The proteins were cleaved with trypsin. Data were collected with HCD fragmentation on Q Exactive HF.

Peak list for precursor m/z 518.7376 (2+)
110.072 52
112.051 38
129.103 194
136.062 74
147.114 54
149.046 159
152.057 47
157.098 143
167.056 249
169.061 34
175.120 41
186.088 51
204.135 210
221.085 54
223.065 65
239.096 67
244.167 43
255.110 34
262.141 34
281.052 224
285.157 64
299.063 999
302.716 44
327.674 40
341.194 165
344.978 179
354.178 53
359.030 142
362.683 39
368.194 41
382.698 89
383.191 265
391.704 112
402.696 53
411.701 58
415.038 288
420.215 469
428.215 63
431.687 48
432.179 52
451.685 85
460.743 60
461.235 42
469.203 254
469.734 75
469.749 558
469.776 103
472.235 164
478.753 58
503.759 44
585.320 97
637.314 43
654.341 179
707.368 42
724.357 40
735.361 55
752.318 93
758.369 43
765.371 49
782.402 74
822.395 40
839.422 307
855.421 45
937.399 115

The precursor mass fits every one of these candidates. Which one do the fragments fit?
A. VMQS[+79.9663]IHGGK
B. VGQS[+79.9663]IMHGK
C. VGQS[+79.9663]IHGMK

B, VGQS[+79.9663]IMHGK. Compare the matched b and y ions: 4 for A, 10 for B and 8 for C.

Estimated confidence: confident, 99%
Fragment annotation: 147.11 = y1 +K | 204.14 = y2 +G | 341.19 = y3 +H | 472.24 = y4 +M | 585.32 = y5 +I | 752.32 = y6 +S[+79.9663] | 937.40 = y8 +GQ | 469.20 = y8++ | 157.10 = b2 +VG | 285.16 = b3 +Q | 654.34 = y6-H3PO4 | 327.67 = y6-H3PO4++ | 782.40 = y7-H3PO4 | 391.70 = y7-H3PO4++ | 431.69 = y7-H2O++ | 432.18 = y7-NH3++ | 839.42 = y8-H3PO4 | 420.22 = y8-H3PO4++ | 354.18 = b4-H3PO4 | 735.36 = b7-H3PO4 | 129.10 = a2 | 469.75 = p-H3PO4++ | 186.09 = internal-GQ | 110.07 = Imm-H